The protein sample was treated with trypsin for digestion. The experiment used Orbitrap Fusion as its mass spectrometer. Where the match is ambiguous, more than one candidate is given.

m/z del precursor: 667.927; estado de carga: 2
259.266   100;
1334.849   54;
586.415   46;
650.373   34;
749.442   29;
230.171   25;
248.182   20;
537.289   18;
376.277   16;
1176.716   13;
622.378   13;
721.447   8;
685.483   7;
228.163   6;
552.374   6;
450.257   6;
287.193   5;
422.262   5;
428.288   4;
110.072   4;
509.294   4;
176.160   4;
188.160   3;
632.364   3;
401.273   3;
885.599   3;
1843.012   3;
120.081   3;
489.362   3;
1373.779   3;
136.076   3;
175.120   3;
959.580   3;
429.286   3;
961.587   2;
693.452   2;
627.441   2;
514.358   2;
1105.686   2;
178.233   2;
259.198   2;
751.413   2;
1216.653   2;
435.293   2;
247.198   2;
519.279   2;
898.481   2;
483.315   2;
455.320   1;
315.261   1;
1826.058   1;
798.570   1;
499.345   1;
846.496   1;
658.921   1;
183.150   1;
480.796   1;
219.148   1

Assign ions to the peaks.
1334.849 = parent, 586.415 = y3, 650.373 = b4, 749.442 = b5, 230.171 = whole tag, 537.289 = b3, 376.277 = y1, 622.378 = a4, 721.447 = a5, 685.483 = y4, 450.257 = b2, 287.193 = b1, 422.262 = a2, 509.294 = a3, 632.364 = b4-H2O, 885.599 = y6, 489.362 = y2, 136.076 = imm. Y, 959.580 = b7, 259.198 = a1, 519.279 = b3-H2O, 798.570 = y5, 846.496 = b6, 658.921 = parent-H2O++

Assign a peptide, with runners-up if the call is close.
[+229.1629]-GYSLVPLK[+229.1629] (prob. 0.99)

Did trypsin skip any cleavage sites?
Count: 0.